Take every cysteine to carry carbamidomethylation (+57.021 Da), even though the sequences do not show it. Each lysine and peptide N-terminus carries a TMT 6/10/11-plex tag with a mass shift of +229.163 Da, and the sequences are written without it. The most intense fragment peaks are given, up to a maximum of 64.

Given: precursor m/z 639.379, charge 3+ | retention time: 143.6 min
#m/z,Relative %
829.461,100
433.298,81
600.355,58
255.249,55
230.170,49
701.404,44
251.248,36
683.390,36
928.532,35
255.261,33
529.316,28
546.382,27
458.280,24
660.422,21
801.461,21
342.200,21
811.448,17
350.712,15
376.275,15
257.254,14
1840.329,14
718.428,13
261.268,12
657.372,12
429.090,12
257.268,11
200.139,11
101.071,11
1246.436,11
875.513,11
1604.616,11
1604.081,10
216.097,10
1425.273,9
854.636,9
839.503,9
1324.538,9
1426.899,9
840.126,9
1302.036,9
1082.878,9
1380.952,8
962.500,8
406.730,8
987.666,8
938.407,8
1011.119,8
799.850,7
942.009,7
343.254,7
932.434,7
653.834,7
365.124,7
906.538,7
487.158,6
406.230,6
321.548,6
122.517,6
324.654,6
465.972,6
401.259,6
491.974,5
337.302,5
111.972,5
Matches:
- LDAATQVISQNLGK 0.99
Modified residues: only the fixed ones
Monoisotopic mass: 1915.1144 Da
Intensity explained: 54%
Backbone bonds with an ion: 12 of 13
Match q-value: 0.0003
From protein: FAS-associated death domain protein-like (A0A3Q2CZW9)
Protein's organism: Cyprinodon variegatus
Precursor neutral mass: 1915.115 Da
Order taken from the database: S9-Q10
Labelled peaks:
m/z 376.275: y1
m/z 433.298: y2
m/z 546.382: y3
m/z 660.422: y4
m/z 875.513: y6
m/z 343.254: b1
m/z 458.280: b2
m/z 529.316: b3
m/z 600.355: b4
m/z 701.404: b5
m/z 829.461: b6
m/z 928.532: b7
m/z 683.390: b5-H2O
m/z 811.448: b6-H2O
m/z 801.461: a6
m/z 216.097: int(SQ)
m/z 101.071: imm(Q)
m/z 230.170: intact tag

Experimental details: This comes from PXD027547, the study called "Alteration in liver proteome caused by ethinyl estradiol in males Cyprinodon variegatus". Derived from Cyprinodon variegatus. Experimental condition: run type: fraction series; material: liver; sex: male; TMT mix: 5 ethinyl estradiol 100 ng/L pools and 5 solvent control (DMSO) pools; time: 7 days exposure. The peptides result from digestion with trypsin. Run on LTQ Orbitrap Elite.